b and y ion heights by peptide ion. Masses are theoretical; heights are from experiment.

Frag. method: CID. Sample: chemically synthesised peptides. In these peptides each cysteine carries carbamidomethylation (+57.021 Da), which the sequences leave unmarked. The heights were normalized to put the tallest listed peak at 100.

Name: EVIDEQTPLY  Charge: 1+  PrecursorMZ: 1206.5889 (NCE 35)
```text
342.202[1] b3
392.218[8] y3
457.229[6] b4
493.266[13] y4
586.272[10] b5
621.324[6] y5
714.330[13] b6
750.367[1] y6
815.378[100] b7
865.394[5] y7
912.431[5] b8
978.478[5] y8
1025.515[28] b9
1077.546[1] y9
```

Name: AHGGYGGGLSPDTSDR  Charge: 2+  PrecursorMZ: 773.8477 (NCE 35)
```text
266.125[3] b3
290.146[1] y2
323.146[2] b4
377.178[2] y3
429.199[1] b10(2+)
474.225[1] y9(2+)
478.226[31] y4
486.210[14] b5
531.247[1] y11(2+)
535.239[1] b12(2+)
543.231[7] b6
593.253[4] y5
600.253[7] b7
612.778[1] y12(2+)
629.278[1] b14(2+)
641.289[1] y13(2+)
657.274[6] b8
669.800[5] y14(2+)
686.792[1] b15(2+)
690.305[44] y6
738.329[27] y15(2+)
770.358[1] b9
777.337[3] y7
857.390[28] b10
890.421[8] y8
947.443[14] y9
954.443[1] b11
1004.464[17] y10
1061.486[47] y11
1069.470[23] b12
1170.517[2] b13
1224.549[10] y12
1257.549[1] b14
1281.571[17] y13
1338.592[100] y14
1372.576[12] b15
```

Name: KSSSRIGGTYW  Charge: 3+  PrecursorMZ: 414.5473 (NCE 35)
```text
205.097[12] y1
216.134[1] b2
303.166[1] b3
330.195[1] b6(2+)
358.706[1] b7(2+)
368.160[1] y2
387.217[1] b8(2+)
437.741[3] b9(2+)
469.208[1] y3
470.238[1] y8(2+)
513.754[1] y9(2+)
519.272[100] b10(2+)
526.230[1] y4
546.299[1] b5
557.270[1] y10(2+)
583.251[1] y5
659.383[1] b6
696.335[1] y6
716.405[1] b7
773.426[1] b8
874.474[1] b9
```